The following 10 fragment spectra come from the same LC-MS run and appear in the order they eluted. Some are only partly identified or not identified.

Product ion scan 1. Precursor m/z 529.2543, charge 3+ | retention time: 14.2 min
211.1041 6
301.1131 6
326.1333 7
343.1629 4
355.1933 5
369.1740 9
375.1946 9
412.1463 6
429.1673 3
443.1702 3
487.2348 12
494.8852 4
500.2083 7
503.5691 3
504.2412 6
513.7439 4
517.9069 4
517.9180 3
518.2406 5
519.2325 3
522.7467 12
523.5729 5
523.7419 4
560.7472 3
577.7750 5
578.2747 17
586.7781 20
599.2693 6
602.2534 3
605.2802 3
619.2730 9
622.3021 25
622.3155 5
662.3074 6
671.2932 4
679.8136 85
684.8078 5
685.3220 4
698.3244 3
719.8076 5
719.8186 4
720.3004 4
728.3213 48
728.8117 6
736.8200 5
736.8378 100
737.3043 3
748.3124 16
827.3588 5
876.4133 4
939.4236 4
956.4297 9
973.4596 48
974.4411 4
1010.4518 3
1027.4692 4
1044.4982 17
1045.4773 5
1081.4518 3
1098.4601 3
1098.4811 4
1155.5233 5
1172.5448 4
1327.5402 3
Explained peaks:
211.1041  b2-NH3
301.1131  NDA internal
326.1333  b3-NH3
343.1629  b3
375.1946  y3
487.2348  y8^2
513.7439  y9-H2O^2
522.7467  y9^2
523.5729  prec-NH3^3
577.7750  y10-H2O^2
578.2747  y10-NH3^2
586.7781  y10^2
599.2693  PKEED internal
602.2534  y5-NH3
619.2730  y5
622.3021  y11^2
671.2932  y12-NH3^2
679.8136  y12^2
728.3213  y13-NH3^2
736.8378  y13^2
748.3124  y6
876.4133  y7
956.4297  y8-NH3
973.4596  y8
1027.4692  y9-NH3
1044.4982  y9
1155.5233  y10-NH3
1172.5448  y10
Potential peptides:
- LNDAQAPKEEDNNK (confidence 0.98)
Calculated monoisotopic mass: 1584.7380 Da; Neutral mass: 1584.741 Da

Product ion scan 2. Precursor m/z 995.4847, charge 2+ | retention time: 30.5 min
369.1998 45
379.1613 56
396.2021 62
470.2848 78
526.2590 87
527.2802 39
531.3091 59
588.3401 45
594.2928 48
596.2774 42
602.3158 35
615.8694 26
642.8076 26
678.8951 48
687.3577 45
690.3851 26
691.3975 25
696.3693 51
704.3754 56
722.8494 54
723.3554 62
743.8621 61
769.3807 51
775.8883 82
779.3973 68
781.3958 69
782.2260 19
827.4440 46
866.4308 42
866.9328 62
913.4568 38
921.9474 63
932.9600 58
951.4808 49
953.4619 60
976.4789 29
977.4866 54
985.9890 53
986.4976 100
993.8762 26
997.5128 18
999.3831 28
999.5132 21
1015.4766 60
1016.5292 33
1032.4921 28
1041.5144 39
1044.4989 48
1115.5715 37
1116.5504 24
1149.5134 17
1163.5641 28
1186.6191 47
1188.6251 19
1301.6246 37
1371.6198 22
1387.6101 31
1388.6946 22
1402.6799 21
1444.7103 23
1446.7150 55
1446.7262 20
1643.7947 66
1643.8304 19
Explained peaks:
527.2802  b6-H2O
531.3091  y5
588.3401  y6
602.3158  b7
722.8494  y15^2
723.3554  y15^2+i
779.3973  y16^2
866.4308  y18^2
866.9328  y18^2+i
921.9474  b20^2
951.4808  y20^2
985.9890  prec-H2O^2
986.4976  prec-NH3^2
997.5128  y10-NH3
1115.5715  y11
1163.5641  b13
1186.6191  y12
1444.7103  y15
Potential peptides:
- SGLSSIGSNATTSHTGALAEK selected as M+1 (confidence 0.90)
Calculated monoisotopic mass: 1987.9811 Da; Neutral mass: 1988.955 Da (M+1 peak)

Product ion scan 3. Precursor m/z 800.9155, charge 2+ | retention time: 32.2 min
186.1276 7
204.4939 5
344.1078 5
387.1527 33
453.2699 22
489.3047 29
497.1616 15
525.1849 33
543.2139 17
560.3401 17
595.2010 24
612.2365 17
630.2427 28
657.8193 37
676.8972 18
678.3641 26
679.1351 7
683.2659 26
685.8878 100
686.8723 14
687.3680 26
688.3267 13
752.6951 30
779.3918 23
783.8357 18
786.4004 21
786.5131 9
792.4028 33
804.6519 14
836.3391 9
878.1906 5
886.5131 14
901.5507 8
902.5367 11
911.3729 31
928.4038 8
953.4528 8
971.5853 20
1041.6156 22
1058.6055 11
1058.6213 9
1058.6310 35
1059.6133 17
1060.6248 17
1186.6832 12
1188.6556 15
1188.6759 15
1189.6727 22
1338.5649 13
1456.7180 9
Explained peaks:
489.3047  y4
543.2139  b5
560.3401  y5
612.2365  b6-H2O
630.2427  b6
683.2659  b7-H2O
685.8878  y13^2
786.5131  y7
792.4028  prec-NH3^2
911.3729  b9-NH3
928.4038  b9
971.5853  y9
1058.6213  y10
1186.6832  y11
Potential peptides:
- DDPSQSANLLAEAK[Methyl]K (confidence 0.50)
- DDPSQSANLLAE[Methyl]AKK (confidence 0.35)
- DDPSQSANLLAEAKK[Methyl] (confidence 0.05)
Same sequence; the site is what is uncertain.
Neutral mass: 1599.816 Da

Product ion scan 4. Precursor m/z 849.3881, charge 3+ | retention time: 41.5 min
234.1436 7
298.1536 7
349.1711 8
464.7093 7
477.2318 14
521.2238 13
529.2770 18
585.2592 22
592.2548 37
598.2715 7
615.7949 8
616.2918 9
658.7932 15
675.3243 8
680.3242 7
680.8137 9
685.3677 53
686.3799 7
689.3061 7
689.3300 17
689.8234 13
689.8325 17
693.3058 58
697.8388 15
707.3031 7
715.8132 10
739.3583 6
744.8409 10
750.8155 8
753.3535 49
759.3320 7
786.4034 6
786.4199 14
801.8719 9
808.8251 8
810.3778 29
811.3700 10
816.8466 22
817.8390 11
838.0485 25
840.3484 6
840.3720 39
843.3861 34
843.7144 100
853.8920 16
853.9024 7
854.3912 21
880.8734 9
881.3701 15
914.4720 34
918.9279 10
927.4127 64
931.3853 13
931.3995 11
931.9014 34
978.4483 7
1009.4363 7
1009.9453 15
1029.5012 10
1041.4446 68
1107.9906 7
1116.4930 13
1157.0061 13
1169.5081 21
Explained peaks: none made
Potential peptides: not identified
Neutral mass: 2545.142 Da

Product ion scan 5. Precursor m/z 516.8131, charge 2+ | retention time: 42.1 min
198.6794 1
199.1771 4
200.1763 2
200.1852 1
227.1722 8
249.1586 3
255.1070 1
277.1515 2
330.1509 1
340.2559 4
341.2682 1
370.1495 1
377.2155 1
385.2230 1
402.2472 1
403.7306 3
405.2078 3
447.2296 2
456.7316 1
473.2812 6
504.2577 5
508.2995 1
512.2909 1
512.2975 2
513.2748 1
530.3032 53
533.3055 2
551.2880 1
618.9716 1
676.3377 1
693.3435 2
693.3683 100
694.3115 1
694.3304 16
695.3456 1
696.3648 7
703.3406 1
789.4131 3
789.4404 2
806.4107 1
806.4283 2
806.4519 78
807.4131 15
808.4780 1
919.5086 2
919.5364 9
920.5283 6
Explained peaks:
199.1771  a2
227.1722  b2
340.2559  b3
385.2230  y3-NH3
402.2472  y3
403.7306  y7^2
473.2812  y4
508.2995  prec-NH3^2
513.2748  y5-NH3
530.3032  y5
676.3377  y6-NH3
693.3683  y6
789.4131  y7-NH3
806.4519  y7
919.5364  y8
Potential peptides:
- LLIYGALNR (confidence 0.75)
- something unlisted (confidence 0.25)
Neutral mass: 1031.612 Da

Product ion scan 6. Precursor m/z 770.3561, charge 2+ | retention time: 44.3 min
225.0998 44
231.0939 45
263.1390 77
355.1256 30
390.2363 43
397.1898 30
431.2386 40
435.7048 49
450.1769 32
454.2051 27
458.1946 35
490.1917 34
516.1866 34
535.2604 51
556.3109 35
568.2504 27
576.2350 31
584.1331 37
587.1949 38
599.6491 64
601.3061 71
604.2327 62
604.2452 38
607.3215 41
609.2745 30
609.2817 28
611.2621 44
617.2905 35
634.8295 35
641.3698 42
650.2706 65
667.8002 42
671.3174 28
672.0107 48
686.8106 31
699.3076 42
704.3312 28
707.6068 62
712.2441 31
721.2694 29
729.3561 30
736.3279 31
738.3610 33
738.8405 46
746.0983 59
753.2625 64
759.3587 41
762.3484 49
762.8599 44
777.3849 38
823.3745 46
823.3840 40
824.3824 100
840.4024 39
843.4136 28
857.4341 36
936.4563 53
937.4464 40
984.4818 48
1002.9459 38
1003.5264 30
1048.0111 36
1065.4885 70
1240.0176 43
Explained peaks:
263.1390  y2
576.2350  a5
604.2327  b5
617.2905  y11-H2O^2
699.3076  b6-H2O
823.3745  y8
936.4563  y9
1065.4885  y10
Potential peptides:
- NSSWELGASC[Carbamidomethyl]GKPF (confidence 0.70)
- something unlisted (confidence 0.30)
Neutral mass: 1538.698 Da

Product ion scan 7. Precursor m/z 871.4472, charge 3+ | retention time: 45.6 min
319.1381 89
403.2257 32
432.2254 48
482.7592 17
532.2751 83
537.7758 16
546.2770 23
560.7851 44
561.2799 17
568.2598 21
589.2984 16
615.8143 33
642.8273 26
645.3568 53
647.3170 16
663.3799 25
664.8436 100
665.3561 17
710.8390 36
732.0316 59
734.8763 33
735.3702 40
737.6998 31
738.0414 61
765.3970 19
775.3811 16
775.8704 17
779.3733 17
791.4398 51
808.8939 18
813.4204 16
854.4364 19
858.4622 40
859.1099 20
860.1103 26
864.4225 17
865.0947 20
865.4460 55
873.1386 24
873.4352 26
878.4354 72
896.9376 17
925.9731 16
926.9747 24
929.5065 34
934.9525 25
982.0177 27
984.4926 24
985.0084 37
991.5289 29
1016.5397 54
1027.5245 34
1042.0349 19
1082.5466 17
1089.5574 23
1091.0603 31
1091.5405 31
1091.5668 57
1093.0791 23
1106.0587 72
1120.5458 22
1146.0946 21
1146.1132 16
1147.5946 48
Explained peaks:
532.2751  y10-NH3^2
589.2984  y11-H2O^2
865.4460  prec-H2O^3
984.4926  y19^2
1089.5574  y21^2
Potential peptides:
- PHISPLSLDDTGAIDLNFNSSAISK (confidence 0.25)
- ENLAN[Deamidated]NSDLLNLRASIEAIGNVDR (confidence 0.05)
- something unlisted (confidence 0.70)
Different peptides fit this precursor.
Neutral mass: 2611.320 Da

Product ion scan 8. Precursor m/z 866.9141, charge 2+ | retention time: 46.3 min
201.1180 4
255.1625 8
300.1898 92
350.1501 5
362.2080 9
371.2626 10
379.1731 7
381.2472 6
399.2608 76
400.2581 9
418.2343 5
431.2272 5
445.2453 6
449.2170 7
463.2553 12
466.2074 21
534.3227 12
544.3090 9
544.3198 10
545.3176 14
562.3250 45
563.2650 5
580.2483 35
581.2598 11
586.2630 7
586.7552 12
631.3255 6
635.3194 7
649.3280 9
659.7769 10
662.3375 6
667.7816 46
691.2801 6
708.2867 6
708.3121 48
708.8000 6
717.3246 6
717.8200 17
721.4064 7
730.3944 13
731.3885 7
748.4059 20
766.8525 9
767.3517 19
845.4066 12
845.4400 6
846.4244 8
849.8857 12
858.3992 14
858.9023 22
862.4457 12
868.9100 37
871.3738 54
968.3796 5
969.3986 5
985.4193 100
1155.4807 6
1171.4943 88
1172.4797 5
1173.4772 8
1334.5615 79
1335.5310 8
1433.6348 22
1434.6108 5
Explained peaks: none made
Potential peptides: unassigned
Neutral mass: 1731.814 Da

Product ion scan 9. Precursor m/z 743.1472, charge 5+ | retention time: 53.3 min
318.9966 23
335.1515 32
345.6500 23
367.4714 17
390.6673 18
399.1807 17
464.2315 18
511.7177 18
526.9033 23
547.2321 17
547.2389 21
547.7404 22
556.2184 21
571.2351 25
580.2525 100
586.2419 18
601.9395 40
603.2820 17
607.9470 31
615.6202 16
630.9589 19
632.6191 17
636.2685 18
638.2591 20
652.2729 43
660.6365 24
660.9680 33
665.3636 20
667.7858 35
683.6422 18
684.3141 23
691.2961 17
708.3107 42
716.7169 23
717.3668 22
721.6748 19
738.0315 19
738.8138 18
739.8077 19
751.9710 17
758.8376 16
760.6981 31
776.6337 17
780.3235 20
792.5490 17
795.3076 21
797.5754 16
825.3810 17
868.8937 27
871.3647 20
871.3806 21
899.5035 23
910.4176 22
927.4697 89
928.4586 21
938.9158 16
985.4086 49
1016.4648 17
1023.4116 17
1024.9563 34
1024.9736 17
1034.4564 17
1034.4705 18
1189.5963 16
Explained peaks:
345.6500  y6-H2O^2
526.9033  b14^3
580.2525  y5
586.2419  y9^2
660.6365  b19^3
660.9680  b19^3+i
667.7858  y10^2
691.2961  y6-NH3
708.3107  y6
825.3810  b15^2
868.8937  b16^2
871.3806  y7
910.4176  b17-H2O^2
985.4086  y8
1024.9563  b20-H2O^2
1189.5963  b23^2
Potential peptides:
- KMYFLTAHHCGMGTASTAASIVVYWNYQNSTCR (confidence 0.90)
Calculated monoisotopic mass: 3710.6891 Da; Neutral mass: 3710.700 Da

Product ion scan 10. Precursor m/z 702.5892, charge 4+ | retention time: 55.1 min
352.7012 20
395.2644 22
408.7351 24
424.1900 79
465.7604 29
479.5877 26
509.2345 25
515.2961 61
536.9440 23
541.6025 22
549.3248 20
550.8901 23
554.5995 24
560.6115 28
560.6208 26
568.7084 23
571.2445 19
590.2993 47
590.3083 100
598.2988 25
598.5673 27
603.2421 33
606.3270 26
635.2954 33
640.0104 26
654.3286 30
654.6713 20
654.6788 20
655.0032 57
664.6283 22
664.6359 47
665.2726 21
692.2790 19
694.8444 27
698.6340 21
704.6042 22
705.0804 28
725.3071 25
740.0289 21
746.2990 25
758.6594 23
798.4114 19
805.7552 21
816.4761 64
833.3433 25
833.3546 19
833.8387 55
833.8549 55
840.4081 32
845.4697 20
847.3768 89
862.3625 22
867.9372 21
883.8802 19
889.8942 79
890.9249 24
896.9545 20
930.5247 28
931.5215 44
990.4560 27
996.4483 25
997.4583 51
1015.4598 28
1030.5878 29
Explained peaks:
408.7351  b7^2
424.1900  y8^2
465.7604  b8^2
515.2961  b9^2
590.3083  b5
635.2954  y6
816.4761  b7
833.3433  y16^2
840.4081  b15^2
847.3768  y8
889.8942  y17^2
896.9545  b16^2
930.5247  b8
996.4483  y19^2
997.4583  y10-H2O
1015.4598  y10
Potential peptides:
- RFTANIINVIGPETDIPAPDMNTGGR with a calcium ion in place of two protons (+37.947 Da); the site is not settled (confidence 0.40)
- something unlisted (confidence 0.60)
Neutral mass: 2806.328 Da

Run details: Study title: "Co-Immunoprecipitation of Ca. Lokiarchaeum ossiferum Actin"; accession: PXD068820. organism=Candidatus Lokiarchaeum ossiferum. The study asks which proteins interact with the archaeal actin homologue (Lokiactin) in the Asgard archaeon Candidatus Lokiarchaeum ossiferum, as part of work on actin-dependent protrusion dynamics and crawling motility. Formaldehyde-crosslinked enrichment cultures were lysed, and Lokiactin complexes were immunoprecipitated with an anti-Lokiactin antibody, with IgG beads as the negative control, in replicate pull-downs. Conditions of this sample: material: formaldehyde-crosslinked cell lysate; treatment: IgG beads (control); extract: immunoprecipitation, on-bead digest. The peptides come from proteins digested with trypsin. Recorded on timsTOF HT.